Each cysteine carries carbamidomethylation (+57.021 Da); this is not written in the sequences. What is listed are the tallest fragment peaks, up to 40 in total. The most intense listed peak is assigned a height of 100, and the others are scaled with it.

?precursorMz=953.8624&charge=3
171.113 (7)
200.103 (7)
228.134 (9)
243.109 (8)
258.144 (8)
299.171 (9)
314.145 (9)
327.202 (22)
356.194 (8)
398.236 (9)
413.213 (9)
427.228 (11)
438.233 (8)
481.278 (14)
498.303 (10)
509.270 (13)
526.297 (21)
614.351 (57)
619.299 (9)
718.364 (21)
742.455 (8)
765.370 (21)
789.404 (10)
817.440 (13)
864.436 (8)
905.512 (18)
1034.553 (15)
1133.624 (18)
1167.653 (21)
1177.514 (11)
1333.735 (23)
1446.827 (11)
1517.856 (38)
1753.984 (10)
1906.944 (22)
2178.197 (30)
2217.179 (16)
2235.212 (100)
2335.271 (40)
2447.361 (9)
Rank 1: VAQNLVGPNNVHVALSLVEYKPELQK [almost certain, 99%]
PTMs: none; Theoretical neutral mass: 2858.5654 Da; Bond coverage: 14 of 25; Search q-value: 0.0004; Protein's organism: Cricetulus griseus
Peak assignments:
b2 171.113
AQ internal 200.103
NL internal 228.134
QN internal 243.109
y2-NH3 258.144
b3 299.171
AQN internal 314.145
NLV internal 327.202
QNL internal 356.194
b4 413.213
AQNL internal 427.228
a5 498.303
b5-NH3 509.270
b5 526.297
y5 614.351
y7 905.512
y8 1034.553
y9 1133.624
y21^2+ 1167.653
y11 1333.735
y12 1446.827
y13 1517.856
y15 1753.984
y19 2178.197
y20-H2O 2217.179
y20 2235.212
y22 2447.361

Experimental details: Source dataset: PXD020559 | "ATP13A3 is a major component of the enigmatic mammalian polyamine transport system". Species of origin: Cricetulus griseus. The study asks why mutant Chinese hamster ovary cells (CHO-MG) take up less polyamine and resist the polyamine synthesis inhibitor MGBG. Label-free membrane proteomics compared four biological replicates each of wild-type CHO and CHO-MG cells, alongside genome sequencing and knockdown or complementation of ATP13A3. Sample details: strain: CHO cells; material: cells; extract: membrane fraction. The protein sample was treated with trypsin for digestion. MS used: Q Exactive HF. Fragments with a clear isotope pattern were recalculated as singly charged ions.